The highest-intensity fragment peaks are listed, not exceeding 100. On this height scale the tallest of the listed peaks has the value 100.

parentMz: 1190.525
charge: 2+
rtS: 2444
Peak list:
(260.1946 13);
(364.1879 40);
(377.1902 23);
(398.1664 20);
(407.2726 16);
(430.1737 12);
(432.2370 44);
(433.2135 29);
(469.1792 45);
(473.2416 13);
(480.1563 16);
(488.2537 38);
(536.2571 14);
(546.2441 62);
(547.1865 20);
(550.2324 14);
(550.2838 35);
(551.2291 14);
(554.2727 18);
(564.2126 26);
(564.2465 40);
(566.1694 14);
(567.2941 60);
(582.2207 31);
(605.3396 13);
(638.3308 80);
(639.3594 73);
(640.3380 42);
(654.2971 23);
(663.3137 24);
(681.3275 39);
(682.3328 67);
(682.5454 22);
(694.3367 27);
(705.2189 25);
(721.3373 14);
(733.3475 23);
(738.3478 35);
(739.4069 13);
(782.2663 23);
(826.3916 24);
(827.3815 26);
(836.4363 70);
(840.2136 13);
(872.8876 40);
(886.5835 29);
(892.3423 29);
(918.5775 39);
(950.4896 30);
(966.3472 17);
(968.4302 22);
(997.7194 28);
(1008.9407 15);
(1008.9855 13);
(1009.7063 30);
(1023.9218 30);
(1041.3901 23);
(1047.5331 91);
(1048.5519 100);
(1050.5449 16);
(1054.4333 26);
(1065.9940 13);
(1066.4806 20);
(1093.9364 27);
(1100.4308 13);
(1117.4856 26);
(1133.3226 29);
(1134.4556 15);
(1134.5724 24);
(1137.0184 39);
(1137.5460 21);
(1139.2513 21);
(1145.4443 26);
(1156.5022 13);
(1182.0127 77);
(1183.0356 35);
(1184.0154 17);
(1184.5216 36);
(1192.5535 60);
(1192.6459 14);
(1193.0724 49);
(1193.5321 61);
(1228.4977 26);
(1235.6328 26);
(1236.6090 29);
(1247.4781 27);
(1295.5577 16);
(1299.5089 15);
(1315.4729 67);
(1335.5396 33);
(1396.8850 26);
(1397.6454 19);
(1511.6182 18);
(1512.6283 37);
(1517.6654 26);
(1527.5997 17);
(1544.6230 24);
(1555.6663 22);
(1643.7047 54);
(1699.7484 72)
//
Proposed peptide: SYLSMVGSC[+57.0215]C[+57.0215]TSPNPTAC[+57.0215]FLK, 0.99
Modifications: carbamidomethylation on C9, carbamidomethylation on C10 and carbamidomethylation on C18; Chemical formula: C100H158N26O33S4; Monoisotopic mass: 2379.0367 Da; Matched intensity: 29%; Cleavages seen: 13 of 20; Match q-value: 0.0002; Observed mass: 2379.035 Da; Residues the ladder does not order: S1-L3, S4-V6, P15-T16, L20-K21
Ion assignments:
ion	m/z
y2	260.1946
b3	364.1879
y3	407.2726
int(PTAC[+57.0215])	430.1737
b4-H2O	433.2135
b5-H2O	564.2465
y4	567.2941
y5	638.3308
b6-H2O	663.3137
b6	681.3275
b7	738.3478
y7	836.4363
y8	950.4896
y18++	1008.9407
y9	1047.5331
y10	1134.5724
b10	1145.4443
precursor-NH3++	1182.0127
b11-H2O	1228.4977
y11	1235.6328
b14-NH3	1527.5997
b14	1544.6230
y13	1555.6663
y15	1699.7484

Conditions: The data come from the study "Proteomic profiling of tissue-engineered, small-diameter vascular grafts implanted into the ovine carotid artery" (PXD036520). Species of origin: Ovis aries. Digested with trypsin. Mass spectrometer: timsTOF Pro.